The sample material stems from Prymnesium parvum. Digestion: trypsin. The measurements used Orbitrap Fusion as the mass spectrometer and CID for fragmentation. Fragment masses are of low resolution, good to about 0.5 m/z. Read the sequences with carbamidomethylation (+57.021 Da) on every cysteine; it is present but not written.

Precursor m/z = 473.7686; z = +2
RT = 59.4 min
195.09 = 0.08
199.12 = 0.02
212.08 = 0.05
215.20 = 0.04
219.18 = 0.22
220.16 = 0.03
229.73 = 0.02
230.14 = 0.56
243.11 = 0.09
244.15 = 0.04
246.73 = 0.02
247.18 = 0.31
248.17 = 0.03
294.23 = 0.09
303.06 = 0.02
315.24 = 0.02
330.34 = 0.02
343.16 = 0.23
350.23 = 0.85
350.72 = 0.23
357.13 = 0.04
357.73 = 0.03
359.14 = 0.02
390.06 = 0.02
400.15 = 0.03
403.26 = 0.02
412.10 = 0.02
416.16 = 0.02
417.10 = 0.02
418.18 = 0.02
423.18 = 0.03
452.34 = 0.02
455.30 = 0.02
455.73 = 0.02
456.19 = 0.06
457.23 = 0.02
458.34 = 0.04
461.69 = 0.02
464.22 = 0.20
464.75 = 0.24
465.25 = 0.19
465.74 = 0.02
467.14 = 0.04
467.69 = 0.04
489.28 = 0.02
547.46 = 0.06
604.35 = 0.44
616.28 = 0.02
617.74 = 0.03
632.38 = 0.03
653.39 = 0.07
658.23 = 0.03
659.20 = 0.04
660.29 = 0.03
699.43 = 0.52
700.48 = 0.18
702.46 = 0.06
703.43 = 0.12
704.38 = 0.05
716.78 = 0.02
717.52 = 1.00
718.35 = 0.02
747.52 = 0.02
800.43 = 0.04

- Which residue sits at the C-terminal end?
  Lysine, symbol K.

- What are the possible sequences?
  TQLGPGVFK, 0.98

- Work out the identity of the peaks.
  {"294.23": "y(2)", "604.35": "y(6)", "717.52": "y(7)", "230.14": "b(2)", "343.16": "b(3)", "400.15": "b(4)", "653.39": "b(7)", "800.43": "b(8)", "212.08": "b(2)-H2O", "315.24": "a(3)", "464.75": "parent-H2O^2+", "718.35": "y(7) M+1"}

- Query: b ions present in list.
  b2, b3, b4, b7 and b8.

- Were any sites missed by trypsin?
  No, none.

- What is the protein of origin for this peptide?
  Rubredoxin-like domain-containing protein (AB1Y20_018277, A0AB34JP58), residues 151 to 159.

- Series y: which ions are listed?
  y2, y6 and y7.